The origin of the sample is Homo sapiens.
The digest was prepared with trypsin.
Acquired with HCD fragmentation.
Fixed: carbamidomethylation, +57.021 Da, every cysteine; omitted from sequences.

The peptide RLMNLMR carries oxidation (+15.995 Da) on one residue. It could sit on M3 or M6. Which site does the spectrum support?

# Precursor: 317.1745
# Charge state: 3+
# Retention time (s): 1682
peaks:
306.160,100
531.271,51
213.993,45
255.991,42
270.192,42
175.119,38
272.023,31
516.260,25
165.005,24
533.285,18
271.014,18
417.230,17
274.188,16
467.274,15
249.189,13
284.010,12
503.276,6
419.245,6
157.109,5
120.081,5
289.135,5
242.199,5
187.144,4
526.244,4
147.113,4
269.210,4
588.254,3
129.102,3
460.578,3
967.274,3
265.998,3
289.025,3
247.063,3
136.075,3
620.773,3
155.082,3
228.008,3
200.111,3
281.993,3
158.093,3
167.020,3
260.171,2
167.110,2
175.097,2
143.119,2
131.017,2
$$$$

Modification at M3 explains y2 at 306.160, b4 at 531.271 and y4 at 533.285; modification at M6 does not. The modified site is M3, giving RLM(+15.99)NLMR.

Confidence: very strong
Identified fragments:
ion	m/z
y1	175.119
y2	306.160
y3	419.245
y4	533.285
b2	270.192
b3	417.230
b4	531.271
y1-H2O	157.109
y1-NH3	158.093
y2-NH3	289.135
y4-NH3	516.260
b3-H2O 2+	200.111
b4-CH4SO	467.274
a2	242.199
a4	503.276